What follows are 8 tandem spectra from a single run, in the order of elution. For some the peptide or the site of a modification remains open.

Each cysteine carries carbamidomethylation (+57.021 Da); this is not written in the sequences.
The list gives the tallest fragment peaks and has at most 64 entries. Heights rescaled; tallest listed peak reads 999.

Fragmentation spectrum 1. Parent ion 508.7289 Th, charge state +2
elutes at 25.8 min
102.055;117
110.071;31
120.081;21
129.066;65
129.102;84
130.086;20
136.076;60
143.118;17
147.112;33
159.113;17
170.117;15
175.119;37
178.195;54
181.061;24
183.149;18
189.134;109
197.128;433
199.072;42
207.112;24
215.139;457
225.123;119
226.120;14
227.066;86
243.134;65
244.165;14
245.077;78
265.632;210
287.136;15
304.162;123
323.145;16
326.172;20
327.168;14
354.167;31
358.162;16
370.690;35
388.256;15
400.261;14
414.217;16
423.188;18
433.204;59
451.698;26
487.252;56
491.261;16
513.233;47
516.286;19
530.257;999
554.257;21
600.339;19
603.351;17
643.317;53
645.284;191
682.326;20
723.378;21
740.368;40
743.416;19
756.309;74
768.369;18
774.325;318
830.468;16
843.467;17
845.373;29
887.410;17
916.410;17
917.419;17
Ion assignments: y1 at 189.134 | y2 at 304.162 | y3 at 433.204 | y4 at 530.257 | y4²⁺ at 265.632 | y5 at 645.284 | y5²⁺ at 323.145 | y6 at 774.325 | y7 at 887.410 | b2 at 243.134 | y2-NH3 at 287.136 | y4-NH3 at 513.233 | y6-H2O at 756.309 | b2-H2O at 225.123 | b3-H2O at 354.167 | a1 at 102.055 | a2 at 215.139 | int. ED-H2O at 227.066 | int. ED at 245.077 | int. IED at 358.162
First choice: EIEDPEDR(me) - uncertain, 60% or EIEDPED(me)R - outside chance, 30%
The fragments leave the site open.
Precursor neutral mass: 1015.443 Da

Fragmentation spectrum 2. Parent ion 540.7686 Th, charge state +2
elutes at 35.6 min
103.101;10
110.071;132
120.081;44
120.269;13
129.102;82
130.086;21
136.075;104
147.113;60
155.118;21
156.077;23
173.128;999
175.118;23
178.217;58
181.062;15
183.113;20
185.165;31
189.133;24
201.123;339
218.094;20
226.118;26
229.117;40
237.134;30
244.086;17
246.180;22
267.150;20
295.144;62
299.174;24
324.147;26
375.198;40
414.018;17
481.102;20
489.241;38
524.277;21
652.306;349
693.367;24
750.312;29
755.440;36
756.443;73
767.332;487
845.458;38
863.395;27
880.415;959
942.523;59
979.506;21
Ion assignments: y1 at 175.118 | y3 at 375.198 | y4 at 489.241 | y5 at 652.306 | y6 at 767.332 | y7 at 880.415 | b2 at 201.123 | y7-NH3 at 863.395 | b2-H2O at 183.113 | a2 at 173.128 | int. ID at 229.117 | imm. Y at 136.075
First choice: TVIDYNGE(me)R - favoured, 75% or TVIDYNGER(me) - outside chance, 10%
The fragments leave the site open.
Precursor neutral mass: 1079.523 Da

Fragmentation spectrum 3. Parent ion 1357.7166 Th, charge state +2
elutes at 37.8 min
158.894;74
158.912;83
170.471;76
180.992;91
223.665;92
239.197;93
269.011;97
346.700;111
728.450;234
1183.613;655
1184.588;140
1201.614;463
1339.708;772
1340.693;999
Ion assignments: none
First choice: unidentified
Precursor neutral mass: 2713.419 Da

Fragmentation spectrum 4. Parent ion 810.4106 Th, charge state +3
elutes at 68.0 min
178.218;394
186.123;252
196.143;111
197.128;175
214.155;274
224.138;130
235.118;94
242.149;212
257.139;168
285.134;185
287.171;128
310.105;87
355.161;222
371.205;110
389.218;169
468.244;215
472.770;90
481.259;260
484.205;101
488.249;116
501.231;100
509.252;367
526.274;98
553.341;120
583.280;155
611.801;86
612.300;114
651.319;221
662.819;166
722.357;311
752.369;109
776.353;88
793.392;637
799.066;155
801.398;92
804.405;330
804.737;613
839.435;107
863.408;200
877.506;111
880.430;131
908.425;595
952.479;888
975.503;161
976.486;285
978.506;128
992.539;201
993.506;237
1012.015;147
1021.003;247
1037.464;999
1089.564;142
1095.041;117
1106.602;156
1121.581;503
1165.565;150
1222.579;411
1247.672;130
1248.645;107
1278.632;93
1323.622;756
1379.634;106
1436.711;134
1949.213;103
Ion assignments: y5 at 651.319 | y6 at 722.357 | y7 at 793.392 | y8 at 908.425 | y9 at 1037.464 | y10 at 1165.565 | y10²⁺ at 583.280 | y11 at 1222.579 | y11²⁺ at 611.801 | y12 at 1323.622 | y13 at 1436.711 | y15²⁺ at 839.435 | y17²⁺ at 952.479 | y18²⁺ at 1021.003 | b2 at 242.149 | b3 at 389.218 | b4 at 526.274 | b6 at 752.369 | b7 at 880.430 | b8 at 993.506 | b9 at 1106.602 | y18-H2O²⁺ at 1012.015 | b2-H2O at 224.138 | b3-H2O at 371.205 | b4-NH3 at 509.252 | b7-NH3 at 863.408 | b8-H2O at 975.503 | b8-NH3 at 976.486 | b8-H2O²⁺ at 488.249 | b9-NH3 at 1089.564 | a2 at 214.155 | p-H2O³⁺ at 804.405 | p-NH3³⁺ at 804.737 | int. GK at 186.123 | int. HP at 235.118 | int. FH-CO at 257.139 | int. FH at 285.134 | int. TGK at 287.171 | int. PEQ at 355.161 | int. PEQL at 468.244 | y11²⁺ 13C at 612.300
First choice: QLFHPEQLITGKEDAANNYAR(me) - probable, 85%
Modifications: methylation on R21; Precursor neutral mass: 2428.210 Da; Stretches of unproven order: Q1-L2, P5-E6, N17-R21

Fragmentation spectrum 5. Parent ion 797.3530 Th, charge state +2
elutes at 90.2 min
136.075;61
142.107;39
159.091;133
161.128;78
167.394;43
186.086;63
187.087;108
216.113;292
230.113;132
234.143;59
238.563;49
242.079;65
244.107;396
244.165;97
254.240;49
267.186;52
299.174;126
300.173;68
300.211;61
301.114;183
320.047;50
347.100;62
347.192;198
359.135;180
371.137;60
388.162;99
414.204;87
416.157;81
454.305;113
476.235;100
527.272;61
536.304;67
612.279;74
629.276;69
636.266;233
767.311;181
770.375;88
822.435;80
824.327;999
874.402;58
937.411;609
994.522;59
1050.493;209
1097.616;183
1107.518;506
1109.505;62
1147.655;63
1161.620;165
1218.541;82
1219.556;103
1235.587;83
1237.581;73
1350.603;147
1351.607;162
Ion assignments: y3 at 347.192 | y4 at 476.235 | y5 at 636.266 | y6 at 767.311 | y7 at 824.327 | y8 at 937.411 | y9 at 1050.493 | y10 at 1107.518 | y11 at 1235.587 | y12 at 1350.603 | b2 at 244.107 | b3 at 359.135 | y11-NH3 at 1218.541 | a2 at 216.113 | int. QG at 186.086 | int. QGL at 299.174 | int. DQG at 301.114 | int. CEG at 347.100 | imm. W at 159.091 | y12 13C at 1351.607
First choice: GWDQGLLGMCEGE(me)K - favoured, 70% or GWDQGLLGMCEGEK(me) - outside chance, 15%
The fragments leave the site open.
Precursor neutral mass: 1592.691 Da

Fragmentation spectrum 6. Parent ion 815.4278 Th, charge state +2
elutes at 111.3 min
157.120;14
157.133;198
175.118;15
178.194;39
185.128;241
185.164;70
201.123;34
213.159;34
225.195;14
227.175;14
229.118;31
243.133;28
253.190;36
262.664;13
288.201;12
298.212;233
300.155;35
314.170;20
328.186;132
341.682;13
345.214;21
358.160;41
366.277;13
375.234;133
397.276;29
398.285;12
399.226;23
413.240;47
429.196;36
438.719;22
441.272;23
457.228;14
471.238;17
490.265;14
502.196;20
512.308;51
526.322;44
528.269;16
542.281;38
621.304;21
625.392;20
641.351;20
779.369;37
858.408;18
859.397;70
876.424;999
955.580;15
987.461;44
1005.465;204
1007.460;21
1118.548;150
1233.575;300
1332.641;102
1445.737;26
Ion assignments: y2 at 288.201 | y3 at 375.234 | y4 at 490.265 | y5 at 621.304 | y7 at 779.369 | y8 at 876.424 | y8²⁺ at 438.719 | y9 at 1005.465 | y10 at 1118.548 | y11 at 1233.575 | y12 at 1332.641 | y13 at 1445.737 | b2 at 185.128 | b3 at 298.212 | b4 at 397.276 | b5 at 512.308 | b6 at 625.392 | y8-H2O at 858.408 | y8-NH3 at 859.397 | y9-H2O at 987.461 | a2 at 157.133 | int. LV-CO at 185.164 | int. DL-CO at 201.123 | int. LV at 213.159 | int. IL at 227.175 | int. DL at 229.118 | int. LE at 243.133 | int. LVD at 328.186 | int. DLE at 358.160 | int. ILVD at 441.272 | int. VDLE at 457.228 | int. PGTMD at 502.196
First choice: AILVDLEPGTMDSVR(me) - uncertain, 60% or AILVDLEPGTMD(me)SVR - outside chance, 5%
The fragments leave the site open.
Precursor neutral mass: 1628.841 Da

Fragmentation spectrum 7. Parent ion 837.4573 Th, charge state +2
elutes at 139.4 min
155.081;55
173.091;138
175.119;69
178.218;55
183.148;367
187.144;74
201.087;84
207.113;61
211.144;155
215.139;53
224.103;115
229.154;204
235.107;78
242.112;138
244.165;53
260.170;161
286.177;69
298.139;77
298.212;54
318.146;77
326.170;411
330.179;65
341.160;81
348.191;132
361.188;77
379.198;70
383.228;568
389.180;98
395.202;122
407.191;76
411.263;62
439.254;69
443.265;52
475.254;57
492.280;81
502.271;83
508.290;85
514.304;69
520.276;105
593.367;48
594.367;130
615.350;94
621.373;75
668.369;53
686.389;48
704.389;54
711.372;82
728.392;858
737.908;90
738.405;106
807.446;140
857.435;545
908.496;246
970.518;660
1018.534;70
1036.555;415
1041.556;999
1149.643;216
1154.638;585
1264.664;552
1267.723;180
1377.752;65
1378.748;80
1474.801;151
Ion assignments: y1 at 175.119 | y6 at 728.392 | y7 at 857.435 | y8 at 970.518 | y9 at 1041.556 | y10 at 1154.638 | y11 at 1267.723 | b2 at 173.091 | b4 at 407.191 | b5 at 520.276 | y6-NH3 at 711.372 | b2-H2O at 155.081 | b3-H2O at 242.112 | b4-H2O at 389.180 | b6-H2O at 615.350 | b7-H2O at 686.389 | a4 at 379.198 | a5 at 492.280 | int. EA at 201.087 | int. SF-CO at 207.113 | int. SF at 235.107 | int. LLA at 298.212 | int. SFL-H2O at 330.179 | int. SFL at 348.191
First choice: ATSFLLALEPE(me)LEAR - outside chance, 30% or ATSFLLALEPELE(me)AR - outside chance, 30% or ATSFLLALEPELEAR(me) - outside chance, 20%
The fragments leave the site open.
Precursor neutral mass: 1672.900 Da

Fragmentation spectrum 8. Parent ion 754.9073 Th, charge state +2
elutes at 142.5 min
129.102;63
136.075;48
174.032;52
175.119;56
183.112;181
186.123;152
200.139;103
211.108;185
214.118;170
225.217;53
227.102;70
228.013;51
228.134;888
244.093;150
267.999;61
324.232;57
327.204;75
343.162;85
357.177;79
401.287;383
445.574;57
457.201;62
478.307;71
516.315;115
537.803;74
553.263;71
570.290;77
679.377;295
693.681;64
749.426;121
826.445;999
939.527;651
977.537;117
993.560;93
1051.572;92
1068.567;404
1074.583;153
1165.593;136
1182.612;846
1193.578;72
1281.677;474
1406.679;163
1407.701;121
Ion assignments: y1 at 175.119 | y4 at 516.315 | y5 at 679.377 | y6 at 826.445 | y7 at 939.527 | y8 at 1068.567 | y9 at 1182.612 | y10 at 1281.677 | b2 at 228.134 | b3 at 327.204 | b5 at 570.290 | y9-NH3 at 1165.593 | b2-NH3 at 211.108 | b5-NH3 at 553.263 | a2 at 200.139 | int. NV-CO at 186.123 | int. NV at 214.118 | int. NE at 244.093 | int. VNE at 343.162 | int. NEI at 357.177 | int. NVNE at 457.201 | imm. Y at 136.075
First choice: INVNEIFYD(me)LVR - outside chance, 35% or INVNEIFYDLVR(me) - outside chance, 25%
The fragments leave the site open.
Precursor neutral mass: 1507.800 Da

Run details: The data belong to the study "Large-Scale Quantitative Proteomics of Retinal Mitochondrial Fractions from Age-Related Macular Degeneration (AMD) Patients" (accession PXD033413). Derived from Homo sapiens. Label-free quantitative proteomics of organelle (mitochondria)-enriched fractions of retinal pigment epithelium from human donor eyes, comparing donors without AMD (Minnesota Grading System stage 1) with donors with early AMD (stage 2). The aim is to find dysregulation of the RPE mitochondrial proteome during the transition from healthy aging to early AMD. Sample details: material: retinal pigment epithelium, organelle-enriched fraction; clinical group: early AMD (Minnesota Grading System stage 2). Protease used: trypsin. Spectra from Orbitrap Fusion Lumos.